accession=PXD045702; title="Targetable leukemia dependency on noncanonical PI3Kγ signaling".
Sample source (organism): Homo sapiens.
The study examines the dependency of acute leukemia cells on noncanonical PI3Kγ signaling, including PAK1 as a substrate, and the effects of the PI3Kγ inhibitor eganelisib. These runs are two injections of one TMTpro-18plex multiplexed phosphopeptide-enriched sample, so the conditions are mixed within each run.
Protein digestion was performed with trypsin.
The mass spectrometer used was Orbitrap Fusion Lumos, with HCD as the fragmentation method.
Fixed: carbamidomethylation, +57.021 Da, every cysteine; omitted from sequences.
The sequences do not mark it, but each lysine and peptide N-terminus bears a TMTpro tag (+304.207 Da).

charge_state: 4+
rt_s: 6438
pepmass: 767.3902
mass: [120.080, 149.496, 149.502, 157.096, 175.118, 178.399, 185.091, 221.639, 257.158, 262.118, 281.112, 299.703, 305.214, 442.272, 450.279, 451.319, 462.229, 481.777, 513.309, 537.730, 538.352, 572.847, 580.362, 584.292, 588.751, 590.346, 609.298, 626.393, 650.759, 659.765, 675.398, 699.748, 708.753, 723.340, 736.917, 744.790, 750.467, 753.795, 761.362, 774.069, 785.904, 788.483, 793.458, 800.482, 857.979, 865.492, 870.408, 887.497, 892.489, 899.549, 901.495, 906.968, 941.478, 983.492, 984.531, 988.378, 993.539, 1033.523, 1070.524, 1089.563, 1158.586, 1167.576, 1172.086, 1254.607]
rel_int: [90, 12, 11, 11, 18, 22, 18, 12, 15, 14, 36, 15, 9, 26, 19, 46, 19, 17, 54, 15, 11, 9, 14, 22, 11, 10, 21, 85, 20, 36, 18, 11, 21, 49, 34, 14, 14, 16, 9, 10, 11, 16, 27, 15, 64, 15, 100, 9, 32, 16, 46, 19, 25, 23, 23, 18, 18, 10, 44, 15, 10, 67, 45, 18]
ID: HAIPS(+79.97)AERGPGLLESPSIFNFTADR
Certainty: secure, 99%
PTMs: phosphorylation on S5 | Precursor mass error: +0.7 ppm | Bonds covered: 13 of 24 | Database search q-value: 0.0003
Matched peaks: {"y7": 870.41, "imm(F)": 120.08, "b3": 626.39, "y10": 1167.58, "b14-H3PO4++": 857.98, "b2": 513.31, "y6": 723.34, "b15-H3PO4++": 901.50, "y22-H3PO4++": 1172.09, "y9": 1070.52, "b12-H3PO4++": 736.92, "b13-H3PO4++": 793.46, "b1": 442.27, "b15-H2O++": 941.48, "y8": 983.49, "y10++": 584.29, "y5": 609.30, "y4": 462.23, "b14++": 906.97, "y1": 175.12, "b17-H3PO4++": 993.54, "int SP": 185.09, "y11": 1254.61, "b2++": 257.16, "int FN": 262.12, "b1++": 221.64, "int SP-CO": 157.10, "b12++": 785.90, "b17-H2O++": 1033.52, "whole tag": 305.21}